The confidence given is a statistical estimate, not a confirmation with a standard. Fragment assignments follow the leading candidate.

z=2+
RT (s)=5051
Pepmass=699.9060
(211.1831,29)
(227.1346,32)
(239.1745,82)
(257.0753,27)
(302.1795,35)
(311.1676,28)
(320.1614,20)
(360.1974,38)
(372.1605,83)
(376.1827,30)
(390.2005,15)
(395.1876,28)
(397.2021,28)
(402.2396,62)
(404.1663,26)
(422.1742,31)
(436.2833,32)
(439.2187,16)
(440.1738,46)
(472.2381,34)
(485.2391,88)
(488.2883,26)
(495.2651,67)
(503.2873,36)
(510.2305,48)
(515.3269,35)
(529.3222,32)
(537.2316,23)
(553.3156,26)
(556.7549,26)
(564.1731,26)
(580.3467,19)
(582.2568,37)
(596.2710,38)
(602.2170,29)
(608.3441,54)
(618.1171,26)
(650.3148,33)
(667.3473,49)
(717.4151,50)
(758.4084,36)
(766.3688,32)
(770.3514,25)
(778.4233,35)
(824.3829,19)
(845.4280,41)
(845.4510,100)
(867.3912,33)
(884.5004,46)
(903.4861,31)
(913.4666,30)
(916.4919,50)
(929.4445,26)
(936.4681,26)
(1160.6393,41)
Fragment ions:
- a2, 211.1831
- b2, 239.1745
- b3, 402.2396
- y4, 495.2651
- b4, 515.3269
- y5, 608.3441
- y7, 884.5004
- y9, 1160.6393
Candidate peptides:
1. [+26.0157]-LVYLYLINYAK [0.85]
Error: +1.1 ppm
Neutral mass: 1397.797 Da
Residues whose order the peaks leave open: L1-V2, Y5-L6, N8-K11

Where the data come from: Species: Arabidopsis thaliana. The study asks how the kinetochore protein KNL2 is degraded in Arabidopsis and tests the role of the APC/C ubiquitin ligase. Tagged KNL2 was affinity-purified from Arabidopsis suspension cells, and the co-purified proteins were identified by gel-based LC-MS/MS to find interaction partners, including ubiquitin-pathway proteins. Conditions of this sample: extract: IgG bead affinity purification, in-gel tryptic digest. Proteolytic enzyme: trypsin. The instrument used was maXis.